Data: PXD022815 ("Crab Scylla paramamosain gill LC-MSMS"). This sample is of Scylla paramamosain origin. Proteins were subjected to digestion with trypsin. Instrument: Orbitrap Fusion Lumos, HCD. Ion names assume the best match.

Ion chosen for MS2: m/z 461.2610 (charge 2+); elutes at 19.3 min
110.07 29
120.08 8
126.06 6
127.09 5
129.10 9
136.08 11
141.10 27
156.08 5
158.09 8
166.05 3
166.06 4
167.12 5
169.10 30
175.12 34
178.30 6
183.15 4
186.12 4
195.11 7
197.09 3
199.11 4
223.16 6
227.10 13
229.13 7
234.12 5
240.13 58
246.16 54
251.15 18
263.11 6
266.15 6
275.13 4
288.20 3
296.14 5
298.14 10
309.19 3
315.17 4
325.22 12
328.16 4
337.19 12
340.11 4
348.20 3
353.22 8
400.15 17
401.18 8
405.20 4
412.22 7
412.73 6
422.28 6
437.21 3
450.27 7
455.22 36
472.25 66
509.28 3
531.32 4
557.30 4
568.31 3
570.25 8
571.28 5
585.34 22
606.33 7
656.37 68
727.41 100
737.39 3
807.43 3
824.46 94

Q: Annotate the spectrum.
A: internal-PA-CO (141.10); y1-NH3 (158.09); a2 (167.12); internal-PA (169.10); y1 (175.12); b2 (195.11); internal-PE-CO (199.11); internal-PE (227.10); y2-NH3 (229.13); internal-PAA (240.13); y2 (246.16); b3 (266.15); internal-PEA (298.14); a4 (309.19); b4 (337.19); internal-PAAL (353.22); y8(2+) (412.73); a5 (422.28); b5 (450.27); y4-NH3 (455.22); y4 (472.25); y5-NH3 (568.31); y5 (585.34); y6 (656.37); y7 (727.41); y8-NH3 (807.43); y8 (824.46)

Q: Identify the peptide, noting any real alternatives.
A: PPAALPEAR
Certainty: confident, 99%